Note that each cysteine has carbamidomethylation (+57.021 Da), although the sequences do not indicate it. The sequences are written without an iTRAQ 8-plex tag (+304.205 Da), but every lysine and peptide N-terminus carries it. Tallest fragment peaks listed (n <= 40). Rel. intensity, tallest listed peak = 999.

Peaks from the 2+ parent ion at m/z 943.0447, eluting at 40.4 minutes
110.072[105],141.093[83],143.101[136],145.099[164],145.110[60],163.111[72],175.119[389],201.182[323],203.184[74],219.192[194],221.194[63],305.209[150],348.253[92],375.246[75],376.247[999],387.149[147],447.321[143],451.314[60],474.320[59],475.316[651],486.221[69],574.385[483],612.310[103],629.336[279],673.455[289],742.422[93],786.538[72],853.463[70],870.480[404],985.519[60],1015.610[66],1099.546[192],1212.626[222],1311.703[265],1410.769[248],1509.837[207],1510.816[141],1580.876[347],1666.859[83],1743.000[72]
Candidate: AVVVINDQLPAASQR
Conf.: 99%
Modifications: only the fixed ones
Theoretical neutral mass: 1884.0736 Da
Precursor error: +0.7 ppm
Explained intensity: 67%
Bond coverage: 9 of 14
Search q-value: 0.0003
Source protein: tRNA (guanine(26)-N(2))-dimethyltransferase (C7M84_017122, A0A423SKZ7)
Taxon: Penaeus vannamei
Stretches of unproven order: N6-D7, P10-Q14
Matched peaks: y1 = 175.119; a1 = 348.253; b1 = 376.247; a2 = 447.321; b2 = 475.316; b3 = 574.385; y6-NH3 = 612.310; y6 = 629.336; b4 = 673.455; y7 = 742.422; b5 = 786.538; y8 = 870.480; b7 = 1015.610; y10 = 1099.546; y11 = 1212.626; y12 = 1311.703; y13 = 1410.769; y14 = 1509.837

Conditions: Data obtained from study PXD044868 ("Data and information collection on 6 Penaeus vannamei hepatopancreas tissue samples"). The sample under study is from Penaeus vannamei. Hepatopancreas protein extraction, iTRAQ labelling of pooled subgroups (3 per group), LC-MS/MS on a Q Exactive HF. The sample: material: hepatopancreas; treatment: white spot syndrome virus infection; time: 12 h post infection. Proteins were digested with trypsin. The instrument used was Q Exactive HF.